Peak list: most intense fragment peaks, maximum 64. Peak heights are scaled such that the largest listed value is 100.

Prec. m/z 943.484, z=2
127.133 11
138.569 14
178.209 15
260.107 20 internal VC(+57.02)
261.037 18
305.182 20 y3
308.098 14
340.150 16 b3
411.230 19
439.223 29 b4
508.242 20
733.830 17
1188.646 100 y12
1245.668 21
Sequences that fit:
1) (-17.03)-QEVVC(+57.02)VGSIAELEALTGK (confidence 60%)
Precursor neutral mass: 1884.953 Da

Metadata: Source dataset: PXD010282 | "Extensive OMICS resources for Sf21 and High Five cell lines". Species listed for the study: Spodoptera frugiperda and Trichoplusia ni. The sample: strain: High Five; material: cells; extract: tryptic peptides, high pH reversed-phase prefractionated; method: MaxQuant Andromeda peak list, HCD FTMS. Enzyme used for proteolysis: trypsin. Charge deconvolution was applied to those fragments whose charge was readable.